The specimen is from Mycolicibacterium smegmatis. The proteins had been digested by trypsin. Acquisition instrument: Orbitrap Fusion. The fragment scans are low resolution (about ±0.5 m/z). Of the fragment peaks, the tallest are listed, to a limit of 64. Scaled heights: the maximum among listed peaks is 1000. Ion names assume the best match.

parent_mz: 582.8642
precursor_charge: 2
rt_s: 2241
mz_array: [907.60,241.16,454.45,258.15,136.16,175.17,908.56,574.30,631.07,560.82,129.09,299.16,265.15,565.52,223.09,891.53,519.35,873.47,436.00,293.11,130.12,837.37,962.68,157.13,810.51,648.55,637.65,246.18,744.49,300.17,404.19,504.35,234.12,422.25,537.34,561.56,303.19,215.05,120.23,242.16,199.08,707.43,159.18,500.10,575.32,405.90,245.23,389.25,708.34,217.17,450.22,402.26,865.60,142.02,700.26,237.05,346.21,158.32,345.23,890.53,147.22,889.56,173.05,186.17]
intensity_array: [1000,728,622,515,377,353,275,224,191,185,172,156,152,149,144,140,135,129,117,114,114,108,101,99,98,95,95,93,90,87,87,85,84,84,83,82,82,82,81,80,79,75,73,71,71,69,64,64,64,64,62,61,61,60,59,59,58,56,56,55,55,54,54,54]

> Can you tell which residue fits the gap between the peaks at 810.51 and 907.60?
Difference 97.09, in line with proline (P) (residue mass 97.05).

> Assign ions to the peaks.
175.17  y1 +R
345.23  y3 +AV
265.15  y5++ +AL
810.51  y8 +PAI
405.90  y8++
907.60  y9 +P
454.45  y9++
258.15  b2 +TR
707.43  b7
891.53  b9 +LA
157.13  y1-H2O
889.56  y9-H2O
890.53  y9-NH3
241.16  b2-NH3
873.47  b9-H2O
908.56  y9 M+1

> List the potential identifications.
1. TRPPAIALAVR, probability 99%

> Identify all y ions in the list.
y1, y3, y5, y8 and y9.